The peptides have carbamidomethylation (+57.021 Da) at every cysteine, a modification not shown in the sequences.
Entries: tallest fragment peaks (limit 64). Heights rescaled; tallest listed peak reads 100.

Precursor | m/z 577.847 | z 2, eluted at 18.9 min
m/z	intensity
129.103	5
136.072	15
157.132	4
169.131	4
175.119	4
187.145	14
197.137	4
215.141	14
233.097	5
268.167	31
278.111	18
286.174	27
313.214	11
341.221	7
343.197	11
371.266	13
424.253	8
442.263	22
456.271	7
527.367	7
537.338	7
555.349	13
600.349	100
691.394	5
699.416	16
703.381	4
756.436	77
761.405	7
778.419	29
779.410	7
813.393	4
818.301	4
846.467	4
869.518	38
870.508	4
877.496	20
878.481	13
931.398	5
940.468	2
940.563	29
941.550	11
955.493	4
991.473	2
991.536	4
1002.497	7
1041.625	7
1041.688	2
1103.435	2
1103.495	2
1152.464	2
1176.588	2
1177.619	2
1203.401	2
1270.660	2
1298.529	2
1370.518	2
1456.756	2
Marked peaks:
175.119 → y1 +R
600.349 → y6
699.416 → y7 +V
756.436 → y8 +G
869.518 → y9 +I
940.563 → y10 +A
1041.625 → y11 +T
215.141 → b2 +IT
286.174 → b3 +A
555.349 → b6 +IGV
268.167 → b3-H2O
537.338 → b6-H2O
187.145 → a2
341.221 → int. AIGV
343.197 → int. TAIG
Top candidate: ITAIGVPASGLR (firm)
Molecular formula: C51H91N15O15; Theoretical neutral mass: 1153.6819 Da; Bond coverage: 7 of 11; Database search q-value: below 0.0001; Observed mass: 1153.679 Da

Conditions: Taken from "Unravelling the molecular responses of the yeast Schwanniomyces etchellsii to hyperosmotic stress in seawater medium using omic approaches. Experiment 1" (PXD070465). Recorded for this sample: organism: Schwanniomyces etchellsii; strain: CECT 11406; material: yeast cells. Digestion: trypsin. Recorded on TripleTOF 6600+.